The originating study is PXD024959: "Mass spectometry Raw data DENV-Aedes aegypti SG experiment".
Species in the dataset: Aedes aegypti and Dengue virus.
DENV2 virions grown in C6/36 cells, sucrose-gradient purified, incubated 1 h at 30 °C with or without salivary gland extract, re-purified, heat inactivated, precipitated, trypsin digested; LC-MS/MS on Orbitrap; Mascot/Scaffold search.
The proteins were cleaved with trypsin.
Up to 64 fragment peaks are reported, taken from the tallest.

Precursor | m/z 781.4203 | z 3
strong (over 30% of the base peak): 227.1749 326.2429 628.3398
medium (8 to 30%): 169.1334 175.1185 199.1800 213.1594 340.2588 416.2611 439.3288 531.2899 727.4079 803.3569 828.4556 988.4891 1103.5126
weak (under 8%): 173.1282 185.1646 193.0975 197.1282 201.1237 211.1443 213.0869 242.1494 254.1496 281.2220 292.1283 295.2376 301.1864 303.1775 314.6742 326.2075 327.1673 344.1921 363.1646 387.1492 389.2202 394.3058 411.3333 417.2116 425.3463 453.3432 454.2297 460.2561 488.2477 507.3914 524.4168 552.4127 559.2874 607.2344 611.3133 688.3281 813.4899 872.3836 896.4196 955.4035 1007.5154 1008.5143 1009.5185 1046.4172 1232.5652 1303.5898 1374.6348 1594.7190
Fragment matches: {"175.1185": "y1+", "303.1775": "y2+", "416.2611": "y3+", "531.2899": "y4+", "628.3398": "y5+", "314.6742": "y5++", "727.4079": "y6+", "828.4556": "y7+", "988.4891": "y8+", "1232.5652": "y10+", "1303.5898": "y11+", "1374.6348": "y12+", "1594.7190": "y14+", "227.1749": "b2+", "326.2429": "b3+", "439.3288": "b4+", "552.4127": "b5+", "611.3133": "y5-NH3+", "199.1800": "a2+", "411.3333": "a4+", "524.4168": "a5+", "169.1334": "int(PV-CO)", "173.1282": "int(TV-CO)", "185.1646": "int(LV-CO)", "197.1282": "int(PV)", "201.1237": "int(TV)", "211.1443": "int(LP)", "213.0869": "int(PD)", "213.1594": "int(LV)", "242.1494": "int(LQ)", "254.1496": "int(PVG)", "292.1283": "int(GYA)", "363.1646": "int(GYAA)", "387.1492": "int(AADE)", "417.2116": "int(PVGY)", "454.2297": "int(PDLQ)", "488.2477": "int(PVGYA)", "559.2874": "int(PVGYAA)"}
Best hit: LLVLLPVGYAADEC(cam)TVPDLQR, confident, 98%
Modified residues: carbamidomethylation on C14; Monoisotopic mass: 2341.2352 Da; Organism: Aedes aegypti; Measured neutral mass: 2341.239 Da